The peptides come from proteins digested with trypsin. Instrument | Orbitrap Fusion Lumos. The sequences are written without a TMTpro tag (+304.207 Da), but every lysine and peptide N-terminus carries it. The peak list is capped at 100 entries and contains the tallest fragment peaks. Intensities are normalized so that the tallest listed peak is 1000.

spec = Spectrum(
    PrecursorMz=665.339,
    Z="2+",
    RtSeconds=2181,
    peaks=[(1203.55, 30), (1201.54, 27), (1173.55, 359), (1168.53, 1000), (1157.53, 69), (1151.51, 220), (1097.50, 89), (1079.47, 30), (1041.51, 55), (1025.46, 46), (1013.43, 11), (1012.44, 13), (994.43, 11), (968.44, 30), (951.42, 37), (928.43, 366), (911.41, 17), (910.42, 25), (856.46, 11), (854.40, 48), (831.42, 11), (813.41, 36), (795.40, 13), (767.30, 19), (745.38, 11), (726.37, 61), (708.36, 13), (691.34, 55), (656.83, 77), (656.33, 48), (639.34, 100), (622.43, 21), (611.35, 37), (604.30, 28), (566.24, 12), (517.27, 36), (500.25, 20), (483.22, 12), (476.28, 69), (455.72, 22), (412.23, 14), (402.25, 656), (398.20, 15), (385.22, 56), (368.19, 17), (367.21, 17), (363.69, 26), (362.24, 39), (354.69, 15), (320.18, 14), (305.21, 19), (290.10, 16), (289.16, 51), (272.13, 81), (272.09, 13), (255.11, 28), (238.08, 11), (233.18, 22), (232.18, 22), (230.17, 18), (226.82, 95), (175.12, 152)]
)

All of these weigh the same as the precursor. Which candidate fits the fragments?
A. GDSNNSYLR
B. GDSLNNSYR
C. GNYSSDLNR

GNYSSDLNR (C). Ion types: b and y; matched: 3 for A, 3 for B and 15 for C.

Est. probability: 0.99
Interpreted peaks:
175.12 → y1
289.16 → y2
402.25 → y3
517.27 → y4
604.30 → y5
691.34 → y6
854.40 → y7
968.44 → y8
362.24 → b1
476.28 → b2
639.34 → b3
726.37 → b4
813.41 → b5
928.43 → b6
1041.51 → b7
272.13 → y2-NH3
385.22 → y3-NH3
500.25 → y4-NH3
951.42 → y8-NH3
708.36 → b4-H2O
795.40 → b5-H2O
910.42 → b6-H2O
911.41 → b6-NH3
611.35 → a3
656.33 → precursor-H2O 2+
656.83 → precursor-NH3 2+
272.09 → SSD-H2O internal
290.10 → SSD internal
305.21 → intact tag